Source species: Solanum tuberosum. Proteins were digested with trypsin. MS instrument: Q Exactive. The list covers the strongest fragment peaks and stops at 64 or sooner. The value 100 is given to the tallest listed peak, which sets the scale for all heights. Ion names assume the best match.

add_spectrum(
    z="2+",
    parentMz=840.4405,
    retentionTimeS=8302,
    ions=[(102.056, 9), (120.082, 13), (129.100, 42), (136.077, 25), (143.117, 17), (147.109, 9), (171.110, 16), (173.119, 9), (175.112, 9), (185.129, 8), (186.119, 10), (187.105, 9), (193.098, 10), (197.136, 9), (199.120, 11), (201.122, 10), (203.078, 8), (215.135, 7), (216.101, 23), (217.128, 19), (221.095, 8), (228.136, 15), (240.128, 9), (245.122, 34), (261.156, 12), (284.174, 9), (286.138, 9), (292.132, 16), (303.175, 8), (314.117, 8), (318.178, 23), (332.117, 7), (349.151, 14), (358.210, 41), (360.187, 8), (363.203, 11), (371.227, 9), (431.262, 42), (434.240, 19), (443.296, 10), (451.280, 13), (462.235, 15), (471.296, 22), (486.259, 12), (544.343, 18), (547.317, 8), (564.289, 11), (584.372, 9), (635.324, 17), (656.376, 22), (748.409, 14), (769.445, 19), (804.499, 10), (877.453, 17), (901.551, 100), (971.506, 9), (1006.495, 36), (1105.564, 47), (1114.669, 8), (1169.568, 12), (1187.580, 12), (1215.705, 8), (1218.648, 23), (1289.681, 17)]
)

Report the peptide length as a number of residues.
Length: 16 residues.

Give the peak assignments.
1105.564 y10 | 1006.495 y9 | 136.077 imm(Y) | 1218.648 y11 | 656.376 b7-H2O | 434.240 a5 | 877.453 y8 | 635.324 y6 | 143.117 a2 | 1289.681 y12 | 228.136 b3 | 462.235 b5 | 748.409 y7 | 120.082 imm(F) | 564.289 y5 | 102.056 imm(E) | 303.175 y3

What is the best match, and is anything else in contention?
GIGYAIVEELANFGAR [firm]

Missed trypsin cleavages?
No.

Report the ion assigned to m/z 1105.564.
The identity of the m/z 1105.564 peak is y10: the last 10 residues (VEELANFGAR), charge 1+.